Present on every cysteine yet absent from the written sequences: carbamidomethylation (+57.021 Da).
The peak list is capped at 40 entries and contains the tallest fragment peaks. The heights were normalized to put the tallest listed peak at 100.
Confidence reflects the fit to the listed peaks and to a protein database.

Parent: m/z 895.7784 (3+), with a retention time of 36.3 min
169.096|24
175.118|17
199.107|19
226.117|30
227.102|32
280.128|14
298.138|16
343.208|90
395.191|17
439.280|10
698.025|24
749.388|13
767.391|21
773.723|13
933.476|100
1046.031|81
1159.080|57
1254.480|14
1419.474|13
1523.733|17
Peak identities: 175.118 = y1 +R; 343.208 = y3 +PA; 933.476 = y18^2; 1046.031 = y20^2 +PQ; 1159.080 = y22^2 +PE; 298.138 = b3 +EAP; 280.128 = b3-H2O; 169.096 = internal AP; 199.107 = internal PT; 226.117 = internal PQ; 227.102 = internal PE; 395.191 = internal PAPE
Match: EAPAPEPQPGSQAQTSSLPPTRDPAR (confidence 60%)

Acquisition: The origin of the sample is Homo sapiens. The sample: material: retinal pigment epithelium, organelle-enriched fraction; clinical group: early AMD (Minnesota Grading System stage 2). Protease used: trypsin. Measurements were performed with Orbitrap Fusion Lumos as the instrument.